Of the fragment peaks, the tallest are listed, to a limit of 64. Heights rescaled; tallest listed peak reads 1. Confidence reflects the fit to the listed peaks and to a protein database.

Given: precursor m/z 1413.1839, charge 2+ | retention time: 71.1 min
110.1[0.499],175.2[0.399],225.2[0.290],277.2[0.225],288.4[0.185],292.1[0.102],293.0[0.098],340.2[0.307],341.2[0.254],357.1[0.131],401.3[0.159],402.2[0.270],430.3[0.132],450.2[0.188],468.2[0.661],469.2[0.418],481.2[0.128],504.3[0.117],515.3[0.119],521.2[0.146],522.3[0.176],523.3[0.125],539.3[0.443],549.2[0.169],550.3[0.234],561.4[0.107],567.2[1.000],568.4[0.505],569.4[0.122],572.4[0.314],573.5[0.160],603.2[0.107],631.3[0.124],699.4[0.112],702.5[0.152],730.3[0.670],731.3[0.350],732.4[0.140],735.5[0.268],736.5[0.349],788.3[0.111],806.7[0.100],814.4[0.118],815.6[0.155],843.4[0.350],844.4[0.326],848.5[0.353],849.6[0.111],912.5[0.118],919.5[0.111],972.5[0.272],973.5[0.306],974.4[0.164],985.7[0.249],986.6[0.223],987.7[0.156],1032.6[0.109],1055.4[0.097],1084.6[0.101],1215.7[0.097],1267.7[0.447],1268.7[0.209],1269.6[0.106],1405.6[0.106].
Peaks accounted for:
175.2: y_1
225.2: b_2
288.4: y_2
340.2: b_3
401.3: y_3
450.2: b_4-H2O
468.2: b_4
515.3: y_4
539.3: a_5
549.2: b_5-H2O
550.3: b_5-NH3
567.2: b_5
568.4: b_5 isotope
572.4: y_5
573.5: y_5 isotope
730.3: b_6
731.3: b_6 isotope
735.5: y_6
843.4: b_7
848.5: y_7
849.6: y_7 isotope
972.5: b_8
985.7: y_8
1055.4: b_9-H2O
1215.7: b_11
1267.7: y_11
1268.7: y_11 isotope
Proposed sequence: HSDQVYIETAADNNPANHLYGNILR (firm, 99%)
PTMs: none | Elemental formula: C122H185N37O41 | Intensity explained: 58% | Backbone bonds with an ion: 17 of 24 | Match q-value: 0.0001 | Protein match: Putative GCN5-related N-acetyltransferase (SPN3US_0104, G5DEJ7) | Residues: 251-275 | Organism: Salmonella phage

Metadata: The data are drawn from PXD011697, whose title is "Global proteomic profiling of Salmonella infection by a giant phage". The sample was obtained from Salmonella phage SPN3US. Conditions of this sample: material: cells; medium: M9CA medium with glucose. The proteins were cleaved with trypsin. Acquisition instrument: Orbitrap Fusion Lumos. Fragment masses are of low resolution, good to about 0.5 m/z.